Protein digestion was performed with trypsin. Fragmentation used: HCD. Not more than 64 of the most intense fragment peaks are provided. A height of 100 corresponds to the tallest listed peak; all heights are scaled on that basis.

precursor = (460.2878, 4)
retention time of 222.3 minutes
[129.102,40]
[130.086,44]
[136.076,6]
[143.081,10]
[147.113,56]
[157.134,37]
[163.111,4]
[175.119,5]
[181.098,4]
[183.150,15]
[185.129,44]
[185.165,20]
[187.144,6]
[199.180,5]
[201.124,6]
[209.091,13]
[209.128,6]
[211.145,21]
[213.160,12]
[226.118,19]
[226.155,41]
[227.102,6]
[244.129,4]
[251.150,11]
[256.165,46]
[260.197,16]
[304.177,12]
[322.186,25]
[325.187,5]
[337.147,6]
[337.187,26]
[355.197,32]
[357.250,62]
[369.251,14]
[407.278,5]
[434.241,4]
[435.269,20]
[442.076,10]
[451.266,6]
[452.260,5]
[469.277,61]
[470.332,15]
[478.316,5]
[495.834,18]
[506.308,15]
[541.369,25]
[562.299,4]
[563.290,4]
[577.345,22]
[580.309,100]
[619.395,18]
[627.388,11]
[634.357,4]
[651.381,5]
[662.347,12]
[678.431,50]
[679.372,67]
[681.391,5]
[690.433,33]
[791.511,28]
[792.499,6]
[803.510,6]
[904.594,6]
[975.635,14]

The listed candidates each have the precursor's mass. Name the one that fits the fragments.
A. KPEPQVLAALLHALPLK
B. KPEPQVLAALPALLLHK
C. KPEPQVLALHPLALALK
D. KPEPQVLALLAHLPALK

Option: A; peptide: KPEPQVLAALLHALPLK.

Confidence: 99%
Matched peaks: [(147.11, "y1+"), (260.20, "y2+"), (357.25, "y3+"), (470.33, "y4+"), (541.37, "y5+"), (678.43, "y6+"), (791.51, "y7+"), (904.59, "y8+"), (975.64, "y9+"), (226.16, "b2+"), (355.20, "b3+"), (580.31, "b5+"), (679.37, "b6+"), (129.10, "y1-H2O+"), (130.09, "y1-NH3+"), (209.13, "b2-NH3+"), (337.19, "b3-H2O+"), (434.24, "b4-H2O+"), (562.30, "b5-H2O+"), (662.35, "b6-NH3+"), (651.38, "a6+"), (143.08, "int AA"), (157.13, "int LA-CO"), (183.15, "int LP-CO"), (185.13, "int LA"), (185.17, "int VL-CO"), (209.09, "int PE-H2O"), (211.15, "int LP"), (213.16, "int VL"), (226.12, "int PQ"), (227.10, "int PE"), (251.15, "int LH"), (256.17, "int LAA"), (322.19, "int LHA"), (325.19, "int PQV"), (369.25, "int LAAL"), (435.27, "int ALLH")]